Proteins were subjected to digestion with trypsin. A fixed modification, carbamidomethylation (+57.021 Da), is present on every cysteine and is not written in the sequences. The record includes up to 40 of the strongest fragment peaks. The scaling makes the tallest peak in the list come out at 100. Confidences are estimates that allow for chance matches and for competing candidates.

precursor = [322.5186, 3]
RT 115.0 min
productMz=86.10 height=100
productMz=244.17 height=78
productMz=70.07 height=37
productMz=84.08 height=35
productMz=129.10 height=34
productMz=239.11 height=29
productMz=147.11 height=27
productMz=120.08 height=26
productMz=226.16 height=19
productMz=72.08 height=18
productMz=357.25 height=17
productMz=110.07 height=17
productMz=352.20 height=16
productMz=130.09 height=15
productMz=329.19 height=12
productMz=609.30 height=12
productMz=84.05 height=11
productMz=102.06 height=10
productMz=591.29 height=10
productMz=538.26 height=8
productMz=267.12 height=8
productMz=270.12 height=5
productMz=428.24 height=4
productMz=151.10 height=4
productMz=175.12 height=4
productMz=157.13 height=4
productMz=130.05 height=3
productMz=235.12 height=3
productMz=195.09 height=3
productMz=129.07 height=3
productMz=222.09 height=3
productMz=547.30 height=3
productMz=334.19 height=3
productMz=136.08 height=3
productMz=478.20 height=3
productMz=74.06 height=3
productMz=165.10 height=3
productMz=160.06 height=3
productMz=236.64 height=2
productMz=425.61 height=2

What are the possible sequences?
THLEGALPK (0.99)

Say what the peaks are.
immonium P at 70.07, y1++ at 74.06, immonium E-H2O at 84.05, immonium K-NH3 at 84.08, immonium L/I at 86.10, immonium E at 102.06, immonium H at 110.07, GA internal at 129.07, y1-H2O at 129.10, y1-NH3 at 130.09, y1 at 147.11, y2-H2O at 226.16, b2 at 239.11, y2 at 244.17, b3-H2O at 334.19, b3 at 352.20, y3 at 357.25, b5 at 538.26, b6-H2O at 591.29, b6 at 609.30

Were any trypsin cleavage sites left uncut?
No, none.

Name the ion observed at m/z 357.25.
Peak m/z 357.25 -> y3: the last 3 residues (LPK), charge 1+.

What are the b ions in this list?
b2, b3, b5 and b6.

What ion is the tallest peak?
For m/z 86.10, the assignment is immonium L/I: the immonium ion of leucine or isoleucine.